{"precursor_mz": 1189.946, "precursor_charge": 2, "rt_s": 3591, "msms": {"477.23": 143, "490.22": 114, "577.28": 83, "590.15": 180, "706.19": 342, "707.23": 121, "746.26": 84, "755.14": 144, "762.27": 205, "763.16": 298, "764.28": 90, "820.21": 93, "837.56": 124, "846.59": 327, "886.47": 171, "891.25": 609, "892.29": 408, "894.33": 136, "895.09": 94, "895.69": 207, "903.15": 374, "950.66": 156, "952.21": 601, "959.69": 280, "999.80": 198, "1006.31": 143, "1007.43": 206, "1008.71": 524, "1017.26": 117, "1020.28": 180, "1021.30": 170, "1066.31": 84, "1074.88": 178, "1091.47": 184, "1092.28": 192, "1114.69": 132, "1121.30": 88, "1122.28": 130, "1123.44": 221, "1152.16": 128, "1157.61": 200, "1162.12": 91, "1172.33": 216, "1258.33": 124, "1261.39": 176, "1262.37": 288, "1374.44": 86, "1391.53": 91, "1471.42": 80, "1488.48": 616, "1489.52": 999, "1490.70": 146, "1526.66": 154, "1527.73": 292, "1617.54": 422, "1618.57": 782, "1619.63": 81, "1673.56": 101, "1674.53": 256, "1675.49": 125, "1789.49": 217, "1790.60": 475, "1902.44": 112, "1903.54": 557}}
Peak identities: y4 477.23; y5 +L 590.15; y7 +GD 762.27; y8 +E 891.25; y9 +E 1020.28; y10 +A 1091.47; y11 +S[+79.9663] 1258.33; y16 1673.56; b2 +[+229.1629]-ME 490.22; b3 +S 577.28; b4 +E 706.19; b5 +G 763.16; b6 +G 820.21; b8 +AD 1006.31; b9 +D 1121.30; b13 1617.54; b14 +G 1674.53; b15 +D 1789.49; b5-NH3 746.26; b11-H3PO4 1261.39; y13 or b12 1488.48; b4 isotope 707.23; b5 isotope 764.28; y8 isotope 892.29; b14 isotope 1675.49
Candidate: [+229.1629]-MESEGGADDS[+79.9663]AEEGDLLDDD, 99%
PTMs: a TMT 6/10/11-plex tag on the N-terminus and phosphorylation on S10
Calculated monoisotopic mass: 2377.8831 Da
Share of listed intensity explained: 36%
Cleavages seen: 14 of 19
From protein: Heterogeneous nuclear ribonucleoproteins C1/C2 (HNRNPC, P07910)
Residues: 251-270

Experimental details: Taxon: Homo sapiens. Recorded for this sample: strain: HEK293T; material: cells; extract: phosphopeptide enrichment (Fe-NTA); fraction: 2. The peptides come from proteins digested with trypsin. Which instrument and fragmentation? Orbitrap Fusion Lumos and CID. Expect fragment mass errors of up to 0.5 m/z.